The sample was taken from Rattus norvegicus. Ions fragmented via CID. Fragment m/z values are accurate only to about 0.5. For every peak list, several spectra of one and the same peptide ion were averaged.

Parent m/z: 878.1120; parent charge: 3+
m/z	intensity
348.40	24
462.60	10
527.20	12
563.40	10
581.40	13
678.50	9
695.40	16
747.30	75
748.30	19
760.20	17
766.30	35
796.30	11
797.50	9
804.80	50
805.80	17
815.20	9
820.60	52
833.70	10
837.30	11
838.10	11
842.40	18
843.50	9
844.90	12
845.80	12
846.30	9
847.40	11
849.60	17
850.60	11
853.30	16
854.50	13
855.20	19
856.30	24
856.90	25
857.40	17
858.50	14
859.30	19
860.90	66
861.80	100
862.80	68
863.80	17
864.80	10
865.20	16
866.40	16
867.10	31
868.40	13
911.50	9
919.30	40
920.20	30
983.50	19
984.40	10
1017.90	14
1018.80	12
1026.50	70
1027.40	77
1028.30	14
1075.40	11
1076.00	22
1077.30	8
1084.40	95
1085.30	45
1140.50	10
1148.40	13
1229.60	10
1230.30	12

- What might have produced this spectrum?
  SSYKDSKDNDVLVEEVEPAPVRR
Match probability: 0.99
Competing matches: none in contention

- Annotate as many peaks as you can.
  527.20 = y4 | 695.40 = y6 | 348.40 = y6^2 | 747.30 = y13^2 | 804.80 = y14^2 | 861.80 = y15^2 | 919.30 = y16^2 | 983.50 = y17^2 | 1026.50 = y18^2 | 1084.40 = y19^2 | 1148.40 = y20^2 | 796.30 = b7 | 911.50 = b8 | 1140.50 = b10 | 581.40 = b5 or y5-NH3 | 1229.60 = y21^2 or b22^2

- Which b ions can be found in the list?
  b7, b8 and b10.

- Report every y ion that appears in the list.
  y4, y6, y13, y14, y15, y16, y17, y18, y19 and y20.